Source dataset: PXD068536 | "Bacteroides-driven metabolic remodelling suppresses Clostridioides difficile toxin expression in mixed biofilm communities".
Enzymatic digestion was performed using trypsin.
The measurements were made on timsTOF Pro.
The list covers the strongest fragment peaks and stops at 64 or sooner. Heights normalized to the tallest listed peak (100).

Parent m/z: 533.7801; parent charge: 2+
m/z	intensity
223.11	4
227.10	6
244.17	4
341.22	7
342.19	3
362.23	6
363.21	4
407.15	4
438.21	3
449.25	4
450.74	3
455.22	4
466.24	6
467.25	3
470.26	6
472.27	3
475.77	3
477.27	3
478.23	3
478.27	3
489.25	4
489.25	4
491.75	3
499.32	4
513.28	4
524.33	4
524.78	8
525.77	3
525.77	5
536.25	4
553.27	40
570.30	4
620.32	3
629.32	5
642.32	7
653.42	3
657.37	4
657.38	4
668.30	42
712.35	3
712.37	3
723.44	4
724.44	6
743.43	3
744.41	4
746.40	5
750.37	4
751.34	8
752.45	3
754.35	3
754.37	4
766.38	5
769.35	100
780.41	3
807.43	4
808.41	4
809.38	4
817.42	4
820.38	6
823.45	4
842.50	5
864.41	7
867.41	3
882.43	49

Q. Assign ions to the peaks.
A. [(466.24, "y4+"), (489.25, "y9-H2O++"), (524.78, "prec-H2O++"), (536.25, "y5-NH3+"), (553.27, "y5+"), (668.30, "y6+"), (751.34, "y7-H2O+"), (769.35, "y7+"), (817.42, "b8-H2O+"), (864.41, "y8-H2O+"), (882.43, "y8+")]

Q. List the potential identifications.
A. AIITDSFSGR
Estimated probability: 99%

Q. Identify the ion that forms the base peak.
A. Peak m/z 769.35 -> y7+: the last 7 residues (TDSFSGR), charge 1+.

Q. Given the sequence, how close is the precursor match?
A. The mass error is +0.2 ppm, as the calculated m/z is 533.7800.